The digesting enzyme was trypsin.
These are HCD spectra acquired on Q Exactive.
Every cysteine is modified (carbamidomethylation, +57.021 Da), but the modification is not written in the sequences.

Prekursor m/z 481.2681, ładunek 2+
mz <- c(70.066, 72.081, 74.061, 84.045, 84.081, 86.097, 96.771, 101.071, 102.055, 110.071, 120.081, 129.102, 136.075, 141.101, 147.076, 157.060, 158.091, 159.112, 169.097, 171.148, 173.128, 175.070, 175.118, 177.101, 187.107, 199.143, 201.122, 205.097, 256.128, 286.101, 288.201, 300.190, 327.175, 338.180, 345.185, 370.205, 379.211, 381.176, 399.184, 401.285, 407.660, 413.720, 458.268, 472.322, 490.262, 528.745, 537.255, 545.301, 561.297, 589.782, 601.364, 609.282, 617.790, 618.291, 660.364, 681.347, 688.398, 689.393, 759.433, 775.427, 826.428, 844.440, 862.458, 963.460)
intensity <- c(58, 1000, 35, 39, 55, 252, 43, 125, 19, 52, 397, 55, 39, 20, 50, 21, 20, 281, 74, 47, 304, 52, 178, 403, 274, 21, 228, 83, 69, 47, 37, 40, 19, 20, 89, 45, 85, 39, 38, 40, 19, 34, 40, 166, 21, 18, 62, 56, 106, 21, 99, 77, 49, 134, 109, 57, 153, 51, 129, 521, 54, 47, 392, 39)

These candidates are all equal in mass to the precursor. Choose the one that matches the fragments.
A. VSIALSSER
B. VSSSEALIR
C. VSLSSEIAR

VSSSEALIR (B). Series b and y, matched ions: 5 for A, 9 for B and 5 for C.

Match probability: 0.99
Annotation:
72.081 → imm V
775.427 → y7
862.458 → y8
159.112 → a2
187.107 → b2
86.097 → imm L/I
175.118 → y1
472.322 → y4
688.398 → y6
601.364 → y5
379.211 → y7-H2O²⁺
169.097 → b2-H2O
256.128 → b3-H2O
175.070 → SS internal
147.076 → SS-CO internal
844.440 → y8-H2O
401.285 → y3
84.045 → imm E-H2O
288.201 → y2
157.060 → SS-H2O internal
158.091 → y1-NH3
102.055 → imm E
Probably co-isolated: TVVVAVESR (2+, m/z 480.28): b2 201.122, b3 300.190, y4 490.262, y5 561.297, y6 660.364, y7 759.433